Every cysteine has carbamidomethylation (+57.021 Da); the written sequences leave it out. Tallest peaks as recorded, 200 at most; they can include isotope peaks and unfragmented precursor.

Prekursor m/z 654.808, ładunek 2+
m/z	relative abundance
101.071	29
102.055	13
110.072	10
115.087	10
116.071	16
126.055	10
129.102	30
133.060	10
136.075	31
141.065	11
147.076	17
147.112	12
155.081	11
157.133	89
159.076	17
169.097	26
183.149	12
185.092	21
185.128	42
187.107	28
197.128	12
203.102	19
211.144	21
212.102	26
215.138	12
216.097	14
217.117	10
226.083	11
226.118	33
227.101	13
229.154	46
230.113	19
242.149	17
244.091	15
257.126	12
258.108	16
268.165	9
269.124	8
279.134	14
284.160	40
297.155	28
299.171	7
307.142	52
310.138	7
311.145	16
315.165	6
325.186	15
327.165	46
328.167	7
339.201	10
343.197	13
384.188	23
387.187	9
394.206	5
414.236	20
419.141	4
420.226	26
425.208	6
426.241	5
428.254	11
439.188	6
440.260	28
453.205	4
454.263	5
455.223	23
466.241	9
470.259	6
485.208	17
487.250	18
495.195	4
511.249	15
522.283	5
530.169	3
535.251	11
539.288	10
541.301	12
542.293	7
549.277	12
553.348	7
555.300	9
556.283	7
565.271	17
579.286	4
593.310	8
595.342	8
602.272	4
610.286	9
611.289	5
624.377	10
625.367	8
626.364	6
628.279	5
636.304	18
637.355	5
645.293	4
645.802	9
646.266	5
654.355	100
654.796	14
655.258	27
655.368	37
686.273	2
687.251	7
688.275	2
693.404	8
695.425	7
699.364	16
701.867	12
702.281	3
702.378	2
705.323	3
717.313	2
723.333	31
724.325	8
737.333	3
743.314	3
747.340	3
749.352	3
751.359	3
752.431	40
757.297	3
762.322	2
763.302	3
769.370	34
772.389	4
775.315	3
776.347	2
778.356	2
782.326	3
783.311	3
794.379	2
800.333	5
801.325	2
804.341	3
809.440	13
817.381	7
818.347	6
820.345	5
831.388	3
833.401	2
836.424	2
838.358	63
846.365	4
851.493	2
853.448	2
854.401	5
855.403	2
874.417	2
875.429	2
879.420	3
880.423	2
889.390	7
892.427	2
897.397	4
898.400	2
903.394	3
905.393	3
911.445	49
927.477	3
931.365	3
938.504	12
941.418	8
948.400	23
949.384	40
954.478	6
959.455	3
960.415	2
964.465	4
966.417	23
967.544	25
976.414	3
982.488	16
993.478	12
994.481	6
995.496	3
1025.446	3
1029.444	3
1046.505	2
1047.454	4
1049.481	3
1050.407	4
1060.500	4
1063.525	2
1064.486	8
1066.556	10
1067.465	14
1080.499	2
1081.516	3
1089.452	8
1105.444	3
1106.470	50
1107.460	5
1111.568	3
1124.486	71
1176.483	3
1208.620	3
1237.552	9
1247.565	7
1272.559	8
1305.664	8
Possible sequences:
1. ALGTQDSTDICK (99%)
Elemental formula: C52H89N15O22S | Cleavages seen: 10 of 11 | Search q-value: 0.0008 | Protein: Sorting nexin-6 (Snx6, Q6P8X1) | Precursor neutral mass: 1307.601 Da
Fragment assignments: 101.071 is Q immonium; 129.102 is y_1-H2O; 147.112 is y_1; 157.133 is a_2; 185.128 is b_2; 242.149 is b_3; 307.142 is y_2; 325.186 is b_4-H2O; 343.197 is b_4; 419.141 is internal DSTD; 420.226 is y_3; 535.251 is y_4; 610.286 is y_11-H2O++; 636.304 is y_5; 645.802 is precursor-H2O++; 705.323 is y_6-H2O; 723.333 is y_6; 820.345 is y_7-H2O; 838.358 is y_7; 889.390 is b_9; 948.400 is y_8-H2O; 949.384 is y_8-NH3; 966.417 is y_8; 1067.465 is y_9; 1106.470 is y_10-H2O; 1124.486 is y_10

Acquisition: Sample source (organism): Mus musculus. Digestion enzyme: none used. Instrument: Q Exactive.